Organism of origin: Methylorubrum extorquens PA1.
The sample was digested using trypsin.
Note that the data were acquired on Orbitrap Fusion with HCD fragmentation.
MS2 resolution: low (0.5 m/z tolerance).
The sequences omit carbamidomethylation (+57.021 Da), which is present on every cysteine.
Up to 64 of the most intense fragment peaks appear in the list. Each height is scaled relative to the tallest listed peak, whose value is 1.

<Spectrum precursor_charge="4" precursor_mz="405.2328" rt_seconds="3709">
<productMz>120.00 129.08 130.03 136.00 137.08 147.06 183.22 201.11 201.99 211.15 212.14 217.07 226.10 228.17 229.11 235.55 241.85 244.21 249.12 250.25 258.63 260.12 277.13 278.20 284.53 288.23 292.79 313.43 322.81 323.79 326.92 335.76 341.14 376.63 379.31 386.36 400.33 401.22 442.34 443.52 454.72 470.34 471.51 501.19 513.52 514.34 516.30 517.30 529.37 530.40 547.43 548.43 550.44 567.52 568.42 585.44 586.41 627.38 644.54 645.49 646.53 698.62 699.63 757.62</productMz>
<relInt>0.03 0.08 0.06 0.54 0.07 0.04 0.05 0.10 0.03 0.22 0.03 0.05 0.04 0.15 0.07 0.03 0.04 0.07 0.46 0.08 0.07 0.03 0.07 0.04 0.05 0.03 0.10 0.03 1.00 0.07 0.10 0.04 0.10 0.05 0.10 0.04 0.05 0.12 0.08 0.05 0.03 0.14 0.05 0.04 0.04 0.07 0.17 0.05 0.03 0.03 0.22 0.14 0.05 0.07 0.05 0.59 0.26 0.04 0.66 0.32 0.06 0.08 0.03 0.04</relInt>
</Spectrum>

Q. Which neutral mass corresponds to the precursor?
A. It comes to 1616.902 Da, via (m/z − 1.00728) × 4.

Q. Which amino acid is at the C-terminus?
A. K, lysine.

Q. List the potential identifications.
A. ARLEDIYLPFRPK, secure

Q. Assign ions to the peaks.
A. 322.81 -> y5²⁺; 644.54 -> y5; 585.44 -> b5; 136.00 -> Y immonium; 645.49 -> y5 13C; 586.41 -> b5 13C; 547.43 -> y4; 211.15 -> b2-NH3; 228.17 -> b2; 470.34 -> b4; 379.31 -> y6²⁺; 201.11 -> y3²⁺; 129.08 -> y1-H2O; 698.62 -> b6; 244.21 -> y2; 400.33 -> y3; 471.51 -> b4 13C; 757.62 -> y6; 147.06 -> y1; 699.63 -> b6 13C

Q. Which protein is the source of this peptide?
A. Small ribosomal subunit protein bS1 (TK0001_5407, A0A2N9AXD9), residues 96 to 108; the same sequence is also encoded elsewhere (other genes: 2).

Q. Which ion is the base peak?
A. The ion y5²⁺ accounts for m/z 322.81: the last 5 residues (PFRPK), charge 2+.

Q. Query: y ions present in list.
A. y1, y2, y3, y4, y5 and y6.